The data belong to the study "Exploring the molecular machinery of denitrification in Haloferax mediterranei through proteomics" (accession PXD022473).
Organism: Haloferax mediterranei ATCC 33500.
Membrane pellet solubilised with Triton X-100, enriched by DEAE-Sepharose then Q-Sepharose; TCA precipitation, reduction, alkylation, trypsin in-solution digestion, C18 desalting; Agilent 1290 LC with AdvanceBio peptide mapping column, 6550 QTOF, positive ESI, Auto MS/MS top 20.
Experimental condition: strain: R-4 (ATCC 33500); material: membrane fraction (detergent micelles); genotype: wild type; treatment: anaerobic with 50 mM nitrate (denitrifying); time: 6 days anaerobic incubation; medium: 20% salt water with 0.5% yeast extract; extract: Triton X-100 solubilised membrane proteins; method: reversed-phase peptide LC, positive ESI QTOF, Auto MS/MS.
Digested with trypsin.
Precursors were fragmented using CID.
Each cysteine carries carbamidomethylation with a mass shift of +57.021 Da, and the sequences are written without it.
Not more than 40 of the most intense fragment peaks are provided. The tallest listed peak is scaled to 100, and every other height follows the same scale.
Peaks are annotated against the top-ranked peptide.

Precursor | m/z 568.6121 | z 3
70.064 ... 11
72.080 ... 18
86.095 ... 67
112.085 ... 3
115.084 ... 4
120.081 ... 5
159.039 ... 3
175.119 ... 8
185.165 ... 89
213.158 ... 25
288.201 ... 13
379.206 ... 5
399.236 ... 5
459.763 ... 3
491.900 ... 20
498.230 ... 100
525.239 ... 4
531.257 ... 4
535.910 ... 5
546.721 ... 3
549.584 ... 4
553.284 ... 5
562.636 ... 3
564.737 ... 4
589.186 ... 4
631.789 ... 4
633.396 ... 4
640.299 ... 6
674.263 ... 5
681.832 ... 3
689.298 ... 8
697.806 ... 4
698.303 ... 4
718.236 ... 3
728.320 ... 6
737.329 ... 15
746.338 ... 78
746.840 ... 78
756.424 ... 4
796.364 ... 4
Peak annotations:
y_1 175.12
y_2 288.20
y_6 756.42
y_11++ 640.30
y_12++ 697.81
y_13++ 746.34
b_2 213.16
y_3-H2O 399.24
y_11-NH3++ 631.79
y_12-NH3++ 689.30
y_13-H2O++ 737.33
a_2 185.17
immonium P 70.06
immonium V 72.08
immonium L/I 86.10
y_12++ isotope 698.30
y_13++ isotope 746.84
Ranked matches:
1) IVPDDALGEPLEEIR plus a calcium ion in place of two protons (+37.947 Da), site not determined - 40%
Observed mass: 1702.814 Da